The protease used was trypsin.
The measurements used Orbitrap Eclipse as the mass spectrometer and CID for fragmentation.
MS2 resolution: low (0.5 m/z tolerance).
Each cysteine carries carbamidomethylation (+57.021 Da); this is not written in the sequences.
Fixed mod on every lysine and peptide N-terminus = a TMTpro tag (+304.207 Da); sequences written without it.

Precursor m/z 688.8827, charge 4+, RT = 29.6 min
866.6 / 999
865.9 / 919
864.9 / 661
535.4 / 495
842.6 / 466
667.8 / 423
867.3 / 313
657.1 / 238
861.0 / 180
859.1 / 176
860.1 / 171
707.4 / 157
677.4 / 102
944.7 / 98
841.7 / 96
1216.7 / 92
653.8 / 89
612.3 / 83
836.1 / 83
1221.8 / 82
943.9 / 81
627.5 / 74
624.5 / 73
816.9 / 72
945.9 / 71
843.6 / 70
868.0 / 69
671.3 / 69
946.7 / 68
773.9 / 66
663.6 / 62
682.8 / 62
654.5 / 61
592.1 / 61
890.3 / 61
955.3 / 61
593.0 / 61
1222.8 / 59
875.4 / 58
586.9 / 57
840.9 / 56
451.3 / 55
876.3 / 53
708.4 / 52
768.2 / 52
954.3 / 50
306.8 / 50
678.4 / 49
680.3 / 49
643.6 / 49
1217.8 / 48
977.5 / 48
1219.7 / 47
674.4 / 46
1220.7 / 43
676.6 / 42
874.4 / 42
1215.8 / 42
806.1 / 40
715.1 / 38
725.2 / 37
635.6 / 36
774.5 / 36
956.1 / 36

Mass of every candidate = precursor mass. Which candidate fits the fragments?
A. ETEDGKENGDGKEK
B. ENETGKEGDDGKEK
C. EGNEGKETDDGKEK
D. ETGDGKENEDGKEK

D, namely ETGDGKENEDGKEK. How many b and y ions does each candidate match? 9 for A, 9 for B, 10 for C and 12 for D.

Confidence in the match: 0.99
Annotation: 451.3 [y1] | 535.4 [b2 or y4^2+] | 707.4 [b4] | 708.4 [b4 isotope] | 842.6 [b10^2+]